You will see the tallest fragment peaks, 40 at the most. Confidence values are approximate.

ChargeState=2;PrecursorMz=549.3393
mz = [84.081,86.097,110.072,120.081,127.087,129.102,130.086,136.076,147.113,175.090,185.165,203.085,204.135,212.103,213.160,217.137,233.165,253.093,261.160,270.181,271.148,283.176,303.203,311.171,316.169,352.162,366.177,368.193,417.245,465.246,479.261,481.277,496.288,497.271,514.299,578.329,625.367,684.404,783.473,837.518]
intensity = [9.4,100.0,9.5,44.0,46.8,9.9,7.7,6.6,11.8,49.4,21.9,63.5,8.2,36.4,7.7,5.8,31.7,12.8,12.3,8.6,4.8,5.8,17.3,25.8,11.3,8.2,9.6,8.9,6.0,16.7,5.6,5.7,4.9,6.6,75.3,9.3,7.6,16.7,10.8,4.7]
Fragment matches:
| m/z | ion |
|---|---|
| 147.113 | y1 |
| 625.367 | y5 |
| 837.518 | y7 |
| 261.160 | b2 |
| 129.102 | y1-H2O |
| 130.086 | y1-NH3 |
| 233.165 | a2 |
| 352.162 | internal VHD |
| 366.177 | internal HDI |
| 465.246 | internal LVHD |
| 479.261 | internal HDII |
| 84.081 | Imm-K-NH3 |
| 86.097 | Imm-L/I |
| 110.072 | Imm-H |
| 120.081 | Imm-F |
Interpretation: FILVHDIIK
Confidence: 30%

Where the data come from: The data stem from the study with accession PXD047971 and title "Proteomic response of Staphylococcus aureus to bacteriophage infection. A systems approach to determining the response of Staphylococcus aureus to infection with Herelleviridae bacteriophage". The sample analysed here came from Staphylococcus aureus. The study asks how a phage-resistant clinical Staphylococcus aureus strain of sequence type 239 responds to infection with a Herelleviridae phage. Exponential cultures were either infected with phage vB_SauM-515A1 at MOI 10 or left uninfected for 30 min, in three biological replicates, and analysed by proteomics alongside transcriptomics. Sample details: strain: SA191REV (sequence type 239); material: cells; medium: LB. The protease used was trypsin. Acquisition instrument: Q Exactive HF.